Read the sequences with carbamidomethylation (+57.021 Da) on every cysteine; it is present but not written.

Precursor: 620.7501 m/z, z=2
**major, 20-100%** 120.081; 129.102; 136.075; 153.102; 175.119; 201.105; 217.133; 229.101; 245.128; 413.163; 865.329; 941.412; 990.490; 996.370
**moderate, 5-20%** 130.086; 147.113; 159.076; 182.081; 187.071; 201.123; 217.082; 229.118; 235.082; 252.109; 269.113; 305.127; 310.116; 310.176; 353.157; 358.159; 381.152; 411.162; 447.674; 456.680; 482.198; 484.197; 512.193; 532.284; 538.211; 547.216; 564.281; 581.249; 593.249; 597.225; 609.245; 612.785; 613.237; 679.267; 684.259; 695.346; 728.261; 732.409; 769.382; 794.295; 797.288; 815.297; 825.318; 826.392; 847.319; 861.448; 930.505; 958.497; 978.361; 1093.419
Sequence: FPMADGHTDSY
Estimated probability: 99%
Modified residues: none
Molecular formula: C54H73N13O19S
Error: -0.8 ppm
Explained intensity: 39%
Bonds covered: 7 of 10
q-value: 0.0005
Protein: Liprin-alpha-1 (PPFIA1, Q13136)
Measured neutral mass: 1239.486 Da
Termini: one end was not made by the enzyme
Matched peaks:
- 182.081: y1 +Y
- 269.113: y2 +S
- 679.267: y6
- 794.295: y7 +D
- 865.329: y8 +A
- 996.370: y9 +M
- 1093.419: y10 +P
- 547.216: y10^2
- 245.128: b2 +FP
- 847.319: y8-H2O
- 978.361: y9-H2O
- 538.211: y10-H2O^2
- 358.159: b3-H2O
- 217.133: a2
- 310.116: internal-DGH
- 381.152: internal-ADGH
- 411.162: internal-DGHT
- 609.245: internal-PMADGH
- 120.081: immonium F
- 136.075: immonium Y

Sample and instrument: Species in the dataset: Homo sapiens and Mus musculus. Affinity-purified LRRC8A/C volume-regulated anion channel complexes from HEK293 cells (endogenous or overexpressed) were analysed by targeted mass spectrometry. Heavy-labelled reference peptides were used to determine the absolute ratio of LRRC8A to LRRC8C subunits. Proteins were cut into peptides with trypsin. The experiment used Orbitrap Exploris 480 as its mass spectrometer.